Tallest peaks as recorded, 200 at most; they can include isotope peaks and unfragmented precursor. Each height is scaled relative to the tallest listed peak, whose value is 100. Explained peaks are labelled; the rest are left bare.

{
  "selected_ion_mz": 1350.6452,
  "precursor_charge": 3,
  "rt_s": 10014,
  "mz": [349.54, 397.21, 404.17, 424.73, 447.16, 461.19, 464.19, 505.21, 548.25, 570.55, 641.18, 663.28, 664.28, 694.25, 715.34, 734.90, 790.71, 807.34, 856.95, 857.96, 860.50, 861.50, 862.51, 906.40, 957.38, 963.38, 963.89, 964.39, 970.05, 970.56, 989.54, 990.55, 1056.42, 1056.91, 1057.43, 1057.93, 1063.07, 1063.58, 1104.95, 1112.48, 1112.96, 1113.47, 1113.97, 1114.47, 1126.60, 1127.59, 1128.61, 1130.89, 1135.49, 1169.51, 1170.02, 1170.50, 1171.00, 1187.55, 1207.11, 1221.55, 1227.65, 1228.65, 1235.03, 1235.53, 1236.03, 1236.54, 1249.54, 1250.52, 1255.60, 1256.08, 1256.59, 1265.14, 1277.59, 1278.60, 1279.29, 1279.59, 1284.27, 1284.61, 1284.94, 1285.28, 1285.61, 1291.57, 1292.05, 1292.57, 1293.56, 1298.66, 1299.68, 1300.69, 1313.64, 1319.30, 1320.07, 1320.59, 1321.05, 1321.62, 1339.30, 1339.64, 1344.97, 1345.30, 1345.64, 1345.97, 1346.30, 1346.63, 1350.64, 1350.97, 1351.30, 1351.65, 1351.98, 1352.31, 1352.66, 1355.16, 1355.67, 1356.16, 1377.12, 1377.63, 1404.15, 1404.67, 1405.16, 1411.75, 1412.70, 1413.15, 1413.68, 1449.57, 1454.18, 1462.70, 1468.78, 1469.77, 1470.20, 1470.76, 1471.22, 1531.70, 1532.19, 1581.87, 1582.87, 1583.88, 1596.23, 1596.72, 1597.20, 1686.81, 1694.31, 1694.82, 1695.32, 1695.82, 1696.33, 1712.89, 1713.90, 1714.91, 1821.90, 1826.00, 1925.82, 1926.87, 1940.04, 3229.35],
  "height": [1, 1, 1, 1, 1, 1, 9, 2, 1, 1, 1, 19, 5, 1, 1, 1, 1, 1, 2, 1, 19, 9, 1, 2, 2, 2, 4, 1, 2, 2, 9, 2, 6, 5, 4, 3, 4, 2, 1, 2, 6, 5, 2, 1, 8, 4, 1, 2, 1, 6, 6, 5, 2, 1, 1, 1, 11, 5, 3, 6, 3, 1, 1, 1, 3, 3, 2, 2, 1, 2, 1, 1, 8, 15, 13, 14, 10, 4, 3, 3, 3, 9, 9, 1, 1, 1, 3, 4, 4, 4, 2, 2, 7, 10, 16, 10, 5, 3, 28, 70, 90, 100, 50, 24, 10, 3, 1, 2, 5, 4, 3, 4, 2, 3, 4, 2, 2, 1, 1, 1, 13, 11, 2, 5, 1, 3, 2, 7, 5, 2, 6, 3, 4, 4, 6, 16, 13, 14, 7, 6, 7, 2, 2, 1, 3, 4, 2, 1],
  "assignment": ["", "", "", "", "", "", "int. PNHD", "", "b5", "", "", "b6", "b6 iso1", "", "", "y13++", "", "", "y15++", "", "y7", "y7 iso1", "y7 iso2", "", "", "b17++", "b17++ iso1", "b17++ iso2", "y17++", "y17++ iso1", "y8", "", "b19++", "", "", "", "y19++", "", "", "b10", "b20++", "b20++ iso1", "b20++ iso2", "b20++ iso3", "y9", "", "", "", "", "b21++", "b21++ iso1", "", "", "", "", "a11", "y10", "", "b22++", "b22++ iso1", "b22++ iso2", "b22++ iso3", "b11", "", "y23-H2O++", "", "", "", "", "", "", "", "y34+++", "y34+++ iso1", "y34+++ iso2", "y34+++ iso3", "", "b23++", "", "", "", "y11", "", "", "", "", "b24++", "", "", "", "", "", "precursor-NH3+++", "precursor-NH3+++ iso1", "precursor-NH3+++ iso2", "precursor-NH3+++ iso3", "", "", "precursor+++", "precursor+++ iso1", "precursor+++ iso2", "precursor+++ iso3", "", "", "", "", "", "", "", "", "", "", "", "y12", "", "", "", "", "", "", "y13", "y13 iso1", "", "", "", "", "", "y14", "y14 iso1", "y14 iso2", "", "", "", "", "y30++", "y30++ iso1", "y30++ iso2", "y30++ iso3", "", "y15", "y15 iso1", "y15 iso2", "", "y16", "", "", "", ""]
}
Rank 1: AQPNHDPNTHHC[Carbamidomethyl]LC[Carbamidomethyl]GADADLIMLGLATHEPNFTIIR
Chance of being right: 90%
Modifications: carbamidomethylation on C12 and carbamidomethylation on C14 | Molecular formula: C173H269N53O54S3 | Calculated mass: 4048.9095 Da | Error: +1.1 ppm | Bond coverage: 17 of 35 | Taxon: Homo sapiens | Neutral mass: 4048.914 Da | Residues whose order the peaks leave open: A1-Q2, P3-H5, P7-H10, C12-D17, A18-D19, P30-R36

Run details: Source organism: Homo sapiens. Recorded for this sample: strain: LoVo. Digested with trypsin. Fragmentation | HCD.